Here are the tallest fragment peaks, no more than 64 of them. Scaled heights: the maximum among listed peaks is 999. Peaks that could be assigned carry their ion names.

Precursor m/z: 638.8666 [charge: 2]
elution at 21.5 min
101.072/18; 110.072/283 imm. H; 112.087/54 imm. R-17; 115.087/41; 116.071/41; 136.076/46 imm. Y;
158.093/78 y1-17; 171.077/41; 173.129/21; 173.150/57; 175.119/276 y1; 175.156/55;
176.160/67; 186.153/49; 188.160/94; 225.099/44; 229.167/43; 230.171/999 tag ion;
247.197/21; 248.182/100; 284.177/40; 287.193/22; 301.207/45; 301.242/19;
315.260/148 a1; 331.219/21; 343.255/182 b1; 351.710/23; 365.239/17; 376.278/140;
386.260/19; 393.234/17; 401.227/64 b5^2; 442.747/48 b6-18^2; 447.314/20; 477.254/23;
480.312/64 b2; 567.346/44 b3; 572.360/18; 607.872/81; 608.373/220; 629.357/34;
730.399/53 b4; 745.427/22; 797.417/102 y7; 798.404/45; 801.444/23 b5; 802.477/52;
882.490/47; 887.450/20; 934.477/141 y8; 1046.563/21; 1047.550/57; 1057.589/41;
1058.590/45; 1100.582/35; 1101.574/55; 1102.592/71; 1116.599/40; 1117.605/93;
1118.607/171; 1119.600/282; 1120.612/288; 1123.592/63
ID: [TMT6plex]-LHSYATSIR, almost certain
Mods: a TMT 6/10/11-plex tag on the N-terminus; Chemical formula: C54[13C]4H94N15[15N]O16; Monoisotopic mass: 1275.7138 Da; Mass error: +3.8 ppm; Share of listed intensity explained: 47%; Bond coverage: 6 of 8; Organism: Homo sapiens; Observed mass: 1275.719 Da

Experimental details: This sample is of Homo sapiens origin. Recorded for this sample: run type: fraction series; material: synovial tissue; mixed groups: rheumatoid arthritis pools and osteoarthritis pools; extract: high pH reversed-phase peptide fraction. Digestion enzyme: trypsin. The instrument in this experiment was Q Exactive; ions were fragmented by HCD.